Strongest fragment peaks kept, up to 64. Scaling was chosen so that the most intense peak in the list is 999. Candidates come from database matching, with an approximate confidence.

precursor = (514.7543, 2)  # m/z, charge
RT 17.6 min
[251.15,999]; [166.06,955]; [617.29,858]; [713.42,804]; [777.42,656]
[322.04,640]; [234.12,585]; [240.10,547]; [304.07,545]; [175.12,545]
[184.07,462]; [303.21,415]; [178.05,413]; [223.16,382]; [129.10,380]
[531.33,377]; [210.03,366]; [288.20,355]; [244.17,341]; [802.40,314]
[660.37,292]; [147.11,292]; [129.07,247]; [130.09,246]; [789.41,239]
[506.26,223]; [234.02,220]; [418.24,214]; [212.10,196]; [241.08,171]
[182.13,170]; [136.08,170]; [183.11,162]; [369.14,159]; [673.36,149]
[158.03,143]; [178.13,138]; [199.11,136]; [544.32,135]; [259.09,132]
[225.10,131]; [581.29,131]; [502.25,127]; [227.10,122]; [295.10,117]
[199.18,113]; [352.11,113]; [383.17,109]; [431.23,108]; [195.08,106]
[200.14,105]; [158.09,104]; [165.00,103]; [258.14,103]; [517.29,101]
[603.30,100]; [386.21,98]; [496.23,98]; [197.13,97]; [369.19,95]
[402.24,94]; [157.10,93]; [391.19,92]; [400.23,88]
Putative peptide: [-17.0265]-QQEELDRK [very strong, 99%]
Modifications: cyclisation to pyroglutamate on the N-terminus; Backbone bonds with an ion: 6 of 7; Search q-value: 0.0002; Species: Homo sapiens; Order not shown by the fragments: Q1-Q2
Interpreted peaks:
[251.15,999] <unassigned>; [166.06,955] <unassigned>; [617.29,858] <unassigned>; [713.42,804] <unassigned>; [777.42,656] <unassigned>
[322.04,640] <unassigned>; [234.12,585] <unassigned>; [240.10,547] <b2>; [304.07,545] <unassigned>; [175.12,545] <unassigned>
[184.07,462] <unassigned>; [303.21,415] <y2>; [178.05,413] <unassigned>; [223.16,382] <unassigned>; [129.10,380] <y1-18>
[531.33,377] <y4>; [210.03,366] <unassigned>; [288.20,355] <unassigned>; [244.17,341] <unassigned>; [802.40,314] <unassigned>
[660.37,292] <y5>; [147.11,292] <y1>; [129.07,247] <unassigned>; [130.09,246] <y1-17>; [789.41,239] <y6>
[506.26,223] <unassigned>; [234.02,220] <unassigned>; [418.24,214] <y3>; [212.10,196] <a2>; [241.08,171] <unassigned>
[182.13,170] <unassigned>; [136.08,170] <unassigned>; [183.11,162] <unassigned>; [369.14,159] <b3>; [673.36,149] <unassigned>
[158.03,143] <unassigned>; [178.13,138] <unassigned>; [199.11,136] <unassigned>; [544.32,135] <unassigned>; [259.09,132] <unassigned>
[225.10,131] <unassigned>; [581.29,131] <unassigned>; [502.25,127] <unassigned>; [227.10,122] <unassigned>; [295.10,117] <unassigned>
[199.18,113] <unassigned>; [352.11,113] <b3-17>; [383.17,109] <unassigned>; [431.23,108] <unassigned>; [195.08,106] <unassigned>
[200.14,105] <unassigned>; [158.09,104] <unassigned>; [165.00,103] <unassigned>; [258.14,103] <unassigned>; [517.29,101] <unassigned>
[603.30,100] <unassigned>; [386.21,98] <y6-18^2+>; [496.23,98] <unassigned>; [197.13,97] <unassigned>; [369.19,95] <unassigned>
[402.24,94] <unassigned>; [157.10,93] <unassigned>; [391.19,92] <unassigned>; [400.23,88] <y3-18>

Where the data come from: The origin of the sample is Homo sapiens. The sample: material: subcutaneous abdominal adipose tissue; clinical group: morbid obesity; time: baseline (at surgery). Peptides were produced with trypsin as the protease. The measurements used Q Exactive HF as the mass spectrometer and HCD for fragmentation.